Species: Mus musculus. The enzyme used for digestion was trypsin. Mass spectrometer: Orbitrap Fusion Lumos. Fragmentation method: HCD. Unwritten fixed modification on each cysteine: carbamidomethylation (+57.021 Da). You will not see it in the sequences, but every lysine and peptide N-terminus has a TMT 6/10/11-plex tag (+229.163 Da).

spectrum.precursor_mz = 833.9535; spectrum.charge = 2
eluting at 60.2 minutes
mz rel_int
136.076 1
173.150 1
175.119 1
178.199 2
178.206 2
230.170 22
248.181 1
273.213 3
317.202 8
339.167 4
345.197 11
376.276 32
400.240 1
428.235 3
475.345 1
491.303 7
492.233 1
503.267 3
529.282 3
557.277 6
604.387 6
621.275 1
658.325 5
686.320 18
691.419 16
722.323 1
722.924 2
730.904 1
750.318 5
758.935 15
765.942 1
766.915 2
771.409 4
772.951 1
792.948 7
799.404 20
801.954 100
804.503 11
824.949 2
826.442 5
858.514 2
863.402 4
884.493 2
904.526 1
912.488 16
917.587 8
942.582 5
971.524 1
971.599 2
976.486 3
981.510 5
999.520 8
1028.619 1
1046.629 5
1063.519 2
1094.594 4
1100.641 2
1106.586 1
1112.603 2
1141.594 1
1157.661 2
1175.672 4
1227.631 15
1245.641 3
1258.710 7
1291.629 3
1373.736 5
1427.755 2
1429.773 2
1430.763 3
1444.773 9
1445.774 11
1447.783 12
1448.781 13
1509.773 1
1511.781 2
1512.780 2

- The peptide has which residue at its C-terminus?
  K (lysine).

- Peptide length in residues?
  10 residues long.

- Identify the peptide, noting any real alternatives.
  DM[+15.9949]EELLSLDK - 0.99

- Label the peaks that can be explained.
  {"230.170": "intact tag", "317.202": "a1", "345.197": "b1", "376.276": "y1", "428.235": "b2-CH4SO", "491.303": "y2", "492.233": "b2", "557.277": "b3-CH4SO", "604.387": "y3", "621.275": "b3", "686.320": "b4-CH4SO", "691.419": "y4", "722.323": "a4", "750.318": "b4", "799.404": "b5-CH4SO", "801.954": "prec-CH4SO++", "804.503": "y5", "824.949": "prec-H2O++", "863.402": "b5", "912.488": "b6-CH4SO", "917.587": "y6", "976.486": "b6", "999.520": "b7-CH4SO", "1028.619": "y7-H2O", "1046.629": "y7", "1063.519": "b7", "1112.603": "b8-CH4SO", "1157.661": "y8-H2O", "1175.672": "y8", "1227.631": "b9-CH4SO", "1258.710": "y9-CH4SO", "1291.629": "b9"}

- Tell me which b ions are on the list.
  b1, b2, b3, b4, b5, b6, b7 and b9.

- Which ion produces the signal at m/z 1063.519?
  m/z 1063.519 is b7: the first 7 residues (DMEELLS), charge 1+.

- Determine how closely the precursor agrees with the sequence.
  The error is +1.4 ppm, given a calculated m/z of 833.9523.

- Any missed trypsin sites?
  It has none.